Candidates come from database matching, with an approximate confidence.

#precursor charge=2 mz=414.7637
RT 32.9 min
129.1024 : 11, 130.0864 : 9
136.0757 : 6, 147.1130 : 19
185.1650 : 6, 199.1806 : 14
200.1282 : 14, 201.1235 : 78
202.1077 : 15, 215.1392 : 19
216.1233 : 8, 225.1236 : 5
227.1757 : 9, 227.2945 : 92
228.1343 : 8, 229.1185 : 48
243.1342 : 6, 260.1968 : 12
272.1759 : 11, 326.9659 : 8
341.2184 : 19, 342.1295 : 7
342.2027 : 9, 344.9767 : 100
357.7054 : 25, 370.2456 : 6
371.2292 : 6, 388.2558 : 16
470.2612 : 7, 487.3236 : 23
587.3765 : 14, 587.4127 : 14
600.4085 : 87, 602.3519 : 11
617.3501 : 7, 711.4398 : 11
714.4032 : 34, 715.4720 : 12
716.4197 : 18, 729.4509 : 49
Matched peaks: 147.1130 y1 | 260.1968 y2 | 388.2558 y3 | 487.3236 y4 | 600.4085 y5 | 729.4509 y6 | 229.1185 b2 | 342.2027 b3 | 129.1024 y1-18 | 130.0864 y1-17 | 370.2456 y3-18 | 371.2292 y3-17 | 711.4398 y6-18 | 201.1235 a2 | 215.1392 internal-EL-28 | 225.1236 internal-EL-18 | 228.1343 internal-VQ | 243.1342 internal-EL | 341.2184 internal-LVQ | 470.2612 internal-ELVQ
Candidates:
  VELVQLK, probability 0.99
Mods: none | Chemical formula: C38H69N9O11 | Monoisotopic mass: 827.5117 Da | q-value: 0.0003 | Taxon: Homo sapiens | Observed mass: 827.513 Da | Stretches of unproven order: none

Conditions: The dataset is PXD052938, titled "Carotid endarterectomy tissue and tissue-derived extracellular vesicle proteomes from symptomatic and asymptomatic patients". Material from Homo sapiens was analysed. The peptides result from digestion with trypsin. Tandem mass spectra were obtained on Orbitrap Exploris 480 by means of HCD fragmentation.